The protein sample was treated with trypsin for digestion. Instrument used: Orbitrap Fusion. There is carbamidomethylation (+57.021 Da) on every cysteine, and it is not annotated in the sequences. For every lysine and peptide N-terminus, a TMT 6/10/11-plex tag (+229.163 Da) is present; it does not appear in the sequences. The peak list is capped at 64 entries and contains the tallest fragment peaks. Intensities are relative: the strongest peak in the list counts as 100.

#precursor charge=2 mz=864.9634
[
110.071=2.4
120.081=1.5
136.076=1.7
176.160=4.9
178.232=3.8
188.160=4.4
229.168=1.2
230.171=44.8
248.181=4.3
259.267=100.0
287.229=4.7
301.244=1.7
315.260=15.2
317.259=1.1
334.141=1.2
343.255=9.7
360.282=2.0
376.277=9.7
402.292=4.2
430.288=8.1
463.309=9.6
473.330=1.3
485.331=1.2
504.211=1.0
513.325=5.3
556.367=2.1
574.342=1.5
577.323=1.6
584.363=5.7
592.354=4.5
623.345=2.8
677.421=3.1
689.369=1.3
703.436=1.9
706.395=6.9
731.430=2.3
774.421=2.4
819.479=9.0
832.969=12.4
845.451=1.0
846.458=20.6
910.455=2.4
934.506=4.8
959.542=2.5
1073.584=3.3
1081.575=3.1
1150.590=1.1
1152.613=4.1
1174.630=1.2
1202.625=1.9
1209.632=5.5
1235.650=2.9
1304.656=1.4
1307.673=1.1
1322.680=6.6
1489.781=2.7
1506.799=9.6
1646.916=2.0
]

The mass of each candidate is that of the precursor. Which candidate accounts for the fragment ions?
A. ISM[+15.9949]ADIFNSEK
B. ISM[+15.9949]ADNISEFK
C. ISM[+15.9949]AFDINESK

Option C: ISM[+15.9949]AFDINESK.

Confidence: high
Marked peaks: 120.081 (imm. F) | 230.171 (whole tag) | 315.260 (a1) | 334.141 (AFD internal) | 343.255 (b1) | 376.277 (y1) | 402.292 (a2) | 430.288 (b2) | 463.309 (y2) | 513.325 (b3-CH4SO) | 574.342 (y3-H2O) | 577.323 (b3) | 584.363 (b4-CH4SO) | 592.354 (y3) | 689.369 (y4-NH3) | 706.395 (y4) | 731.430 (b5-CH4SO) | 819.479 (y5) | 832.969 (precursor-CH4SO++) | 846.458 (b6-CH4SO) | 910.455 (b6) | 934.506 (y6) | 959.542 (b7-CH4SO) | 1073.584 (b8-CH4SO) | 1081.575 (y7) | 1152.613 (y8) | 1202.625 (b9-CH4SO) | 1235.650 (y9-CH4SO) | 1322.680 (y10-CH4SO)